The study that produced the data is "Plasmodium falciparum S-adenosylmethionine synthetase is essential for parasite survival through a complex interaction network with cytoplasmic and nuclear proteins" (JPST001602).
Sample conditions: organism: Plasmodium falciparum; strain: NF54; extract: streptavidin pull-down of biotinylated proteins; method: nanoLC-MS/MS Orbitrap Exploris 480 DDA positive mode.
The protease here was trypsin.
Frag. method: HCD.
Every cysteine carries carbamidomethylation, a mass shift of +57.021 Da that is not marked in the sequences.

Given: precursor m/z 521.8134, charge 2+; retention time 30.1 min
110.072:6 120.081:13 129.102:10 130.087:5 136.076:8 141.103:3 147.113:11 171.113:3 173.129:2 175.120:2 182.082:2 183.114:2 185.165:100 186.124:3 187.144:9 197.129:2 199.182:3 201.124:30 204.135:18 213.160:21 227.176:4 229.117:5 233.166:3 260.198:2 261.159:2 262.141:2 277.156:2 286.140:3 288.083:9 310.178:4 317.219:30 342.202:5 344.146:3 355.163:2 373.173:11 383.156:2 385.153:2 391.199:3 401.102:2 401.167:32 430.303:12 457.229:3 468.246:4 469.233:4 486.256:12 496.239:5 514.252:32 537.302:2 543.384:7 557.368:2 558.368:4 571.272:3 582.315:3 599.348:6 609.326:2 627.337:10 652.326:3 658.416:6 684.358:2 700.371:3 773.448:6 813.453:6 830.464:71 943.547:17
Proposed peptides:
- VLGDDIIIGK 0.99
Molecular formula: C47H83N11O15
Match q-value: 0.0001
Fragment matches: y1 at 147.113, y2 at 204.135, y3 at 317.219, y4 at 430.303, y5 at 543.384, y6 at 658.416, y7 at 773.448, y8 at 830.464, y9 at 943.547, b2 at 213.160, y1-H2O at 129.102, y1-NH3 at 130.087, y2-H2O at 186.124, a2 at 185.165, LG internal at 171.113, II-CO internal at 199.182, DI-CO internal at 201.124, II internal at 227.176, DI internal at 229.117, LGD internal at 286.140, GDD internal at 288.083, DII internal at 342.202, DDI internal at 344.146, LGDD internal at 401.167, DDII internal at 457.229